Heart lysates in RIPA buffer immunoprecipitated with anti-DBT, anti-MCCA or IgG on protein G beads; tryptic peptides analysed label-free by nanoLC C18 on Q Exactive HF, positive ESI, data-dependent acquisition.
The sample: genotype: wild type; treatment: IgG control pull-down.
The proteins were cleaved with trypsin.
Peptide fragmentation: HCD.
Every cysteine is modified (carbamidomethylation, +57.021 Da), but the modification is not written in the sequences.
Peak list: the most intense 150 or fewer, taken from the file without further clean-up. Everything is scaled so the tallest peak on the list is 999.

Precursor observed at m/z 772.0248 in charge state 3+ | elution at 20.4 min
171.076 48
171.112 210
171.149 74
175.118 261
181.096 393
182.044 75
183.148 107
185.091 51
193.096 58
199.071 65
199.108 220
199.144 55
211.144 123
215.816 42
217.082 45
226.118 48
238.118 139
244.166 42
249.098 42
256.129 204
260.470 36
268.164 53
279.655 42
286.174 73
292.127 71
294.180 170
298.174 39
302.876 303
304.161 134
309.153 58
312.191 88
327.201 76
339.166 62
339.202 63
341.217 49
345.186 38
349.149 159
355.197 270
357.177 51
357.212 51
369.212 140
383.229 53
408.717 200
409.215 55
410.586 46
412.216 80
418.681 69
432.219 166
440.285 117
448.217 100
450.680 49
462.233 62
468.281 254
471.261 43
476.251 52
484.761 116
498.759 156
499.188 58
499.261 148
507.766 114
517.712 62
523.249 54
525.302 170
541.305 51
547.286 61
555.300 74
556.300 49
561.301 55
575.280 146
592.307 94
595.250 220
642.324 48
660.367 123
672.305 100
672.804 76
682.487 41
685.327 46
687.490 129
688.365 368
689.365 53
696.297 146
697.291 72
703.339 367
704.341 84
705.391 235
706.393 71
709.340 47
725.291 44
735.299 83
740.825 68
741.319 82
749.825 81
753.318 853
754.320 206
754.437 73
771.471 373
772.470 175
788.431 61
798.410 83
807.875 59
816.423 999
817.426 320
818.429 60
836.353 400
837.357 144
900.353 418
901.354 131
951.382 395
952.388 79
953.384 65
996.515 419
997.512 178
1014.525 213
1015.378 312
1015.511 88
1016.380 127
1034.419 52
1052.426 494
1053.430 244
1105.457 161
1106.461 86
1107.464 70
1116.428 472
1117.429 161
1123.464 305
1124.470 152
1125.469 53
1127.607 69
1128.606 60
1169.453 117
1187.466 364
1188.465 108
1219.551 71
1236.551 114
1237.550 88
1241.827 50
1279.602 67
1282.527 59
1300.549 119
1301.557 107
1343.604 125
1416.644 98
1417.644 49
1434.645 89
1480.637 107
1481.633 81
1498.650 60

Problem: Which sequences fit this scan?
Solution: IPSAVGYQPTLATDM[Oxidation]GTM[Dioxidation]QER [fairly confident, 90%]

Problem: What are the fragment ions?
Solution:
171.112  internal AV
175.118  y1
181.096  internal PT-H2O
183.148  a2
185.091  internal PS
199.071  internal TD-H2O
199.108  internal PT
211.144  b2
217.082  internal TD
226.118  internal QP
238.118  internal PSA-H2O
256.129  internal PSA
268.164  internal TLA-H2O
286.174  internal TLA
292.127  internal YQ
294.180  internal PTL-H2O
298.174  b3
304.161  y2
312.191  internal PTL
341.217  a4
349.149  internal GYQ
355.197  internal PSAV
369.212  b4
383.229  internal PTLA
412.216  internal PSAVG
418.681  y7-CH4SO^2
432.219  y3
440.285  a5
448.217  internal VGYQ
450.680  y7^2
468.281  b5
499.188  y8-H2O^2
525.302  b6
575.280  internal PSAVGY
595.250  y4
660.367  a7
688.365  b7
689.365  b7 13C
696.297  y5
740.825  y13-H2O^2
741.319  y13-NH3^2
749.825  y13^2
753.318  y6
754.320  y6 13C
788.431  a8
798.410  b8-H2O
816.423  b8
817.426  b8 13C
818.429  b8 13C2
836.353  y7-CH4SO
837.357  y7-CH4SO 13C
900.353  y7
901.354  y7 13C
951.382  y8-CH4SO
952.388  y8-CH4SO 13C
953.384  y8-CH4SO 13C2
996.515  b10-H2O
997.512  b10-H2O 13C
1014.525  b10
1015.378  y8
1016.380  y8 13C
1052.426  y9-CH4SO
1053.430  y9-CH4SO 13C
1116.428  y9
1117.429  y9 13C
1123.464  y10-CH4SO
1124.470  y10-CH4SO 13C
1125.469  y10-CH4SO 13C2
1127.607  b11
1128.606  b11 13C
1169.453  y10-H2O
1187.466  y10
1188.465  y10 13C
1236.551  y11-CH4SO
1237.550  y11-CH4SO 13C
1282.527  y11-H2O
1300.549  y11
1301.557  y11 13C
1434.645  y13-CH4SO
1480.637  y13-H2O
1481.633  y13-H2O 13C
1498.650  y13

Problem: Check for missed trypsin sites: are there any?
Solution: No.

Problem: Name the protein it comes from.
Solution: ATP synthase F(1) complex catalytic subunit beta, mitochondrial (Atp5f1b, P56480), residues 325 to 345.

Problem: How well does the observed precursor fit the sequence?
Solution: The m/z calculates to 772.0278, so the error is -3.9 ppm.

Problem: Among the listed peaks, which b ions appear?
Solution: b2, b3, b4, b5, b6, b7, b8, b10 and b11.